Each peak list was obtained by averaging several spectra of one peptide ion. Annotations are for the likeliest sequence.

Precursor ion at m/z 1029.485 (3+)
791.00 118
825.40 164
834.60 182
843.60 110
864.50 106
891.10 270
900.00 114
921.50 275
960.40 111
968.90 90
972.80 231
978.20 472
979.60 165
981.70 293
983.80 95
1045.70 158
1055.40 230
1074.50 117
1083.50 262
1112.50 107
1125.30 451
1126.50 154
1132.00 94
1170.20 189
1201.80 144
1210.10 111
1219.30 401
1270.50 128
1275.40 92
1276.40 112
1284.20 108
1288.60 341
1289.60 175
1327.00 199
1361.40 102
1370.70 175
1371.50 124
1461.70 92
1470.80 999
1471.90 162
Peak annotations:
864.50 y8
921.50 y9 +G
978.20 y10 +G
1125.30 y11 +F
1288.60 y12 +Y
1132.00 y20²⁺
825.40 b9
843.60 b16²⁺
900.00 b17²⁺ +I
1055.40 b19²⁺ +YF
1083.50 b20²⁺ +G
1112.50 b21²⁺ +G
1219.30 b23²⁺ +DV
1327.00 b25²⁺ +DT
1470.80 b28²⁺ +STV
960.40 y10-H2O
1270.50 y12-H2O
791.00 b15-H2O²⁺
834.60 b16-H2O²⁺
1074.50 b20-H2O²⁺
1210.10 b23-H2O²⁺
1461.70 b28-H2O²⁺
981.70 b18²⁺ or y27³⁺
1370.70 b13 or b26²⁺
1126.50 y11 M+1
1289.60 y12 M+1
Top candidate: SGGPVVEQATHFC[Carbamidomethyl]DLSIYFGGDVDTSTVK
Confidence: firm, 99%
Modifications: carbamidomethylation on C13
Formula: C135H204N34O47S
Share of listed intensity explained: 75%
Bond coverage: 10 of 28

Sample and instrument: Sampled organism(s): Schizosaccharomyces pombe. Method used for fragmentation: CID. Expect fragment mass errors of up to 0.5 m/z.